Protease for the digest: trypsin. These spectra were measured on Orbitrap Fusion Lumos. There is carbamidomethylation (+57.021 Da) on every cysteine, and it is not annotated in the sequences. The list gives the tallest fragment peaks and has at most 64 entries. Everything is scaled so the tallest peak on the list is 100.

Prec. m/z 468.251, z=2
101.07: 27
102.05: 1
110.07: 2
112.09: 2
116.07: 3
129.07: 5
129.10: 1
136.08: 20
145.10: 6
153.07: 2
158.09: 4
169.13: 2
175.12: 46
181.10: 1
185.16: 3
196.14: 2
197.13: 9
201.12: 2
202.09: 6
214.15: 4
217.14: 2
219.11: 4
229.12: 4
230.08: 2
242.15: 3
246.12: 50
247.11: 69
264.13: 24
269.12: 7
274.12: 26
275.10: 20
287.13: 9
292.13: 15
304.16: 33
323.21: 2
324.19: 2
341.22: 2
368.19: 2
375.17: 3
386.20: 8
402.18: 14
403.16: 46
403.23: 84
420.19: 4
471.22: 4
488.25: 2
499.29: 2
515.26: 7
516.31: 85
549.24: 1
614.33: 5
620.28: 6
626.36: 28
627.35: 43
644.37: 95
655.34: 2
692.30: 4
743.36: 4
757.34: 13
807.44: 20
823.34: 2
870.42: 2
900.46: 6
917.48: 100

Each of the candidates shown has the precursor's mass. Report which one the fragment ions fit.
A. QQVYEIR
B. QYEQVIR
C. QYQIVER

Choice C (QYQIVER).

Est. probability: 0.99
Identified fragments: {"175.12": "y1 +R", "304.16": "y2 +E", "403.23": "y3 +V", "516.31": "y4 +I", "644.37": "y5 +Q", "807.44": "y6 +Y", "292.13": "b2 +QY", "420.19": "b3 +Q", "158.09": "y1-NH3", "287.13": "y2-NH3", "386.20": "y3-NH3", "499.29": "y4-NH3", "626.36": "y5-H2O", "627.35": "y5-NH3", "274.12": "b2-H2O", "275.10": "b2-NH3", "402.18": "b3-H2O", "403.16": "b3-NH3", "515.26": "b4-H2O", "614.33": "b5-H2O", "743.36": "b6-H2O", "101.07": "a1", "264.13": "a2", "201.12": "internal VE-CO", "214.15": "internal QI-CO", "229.12": "internal VE", "242.15": "internal QI", "341.22": "internal QIV", "102.05": "imm E", "112.09": "imm R-NH3", "136.08": "imm Y"}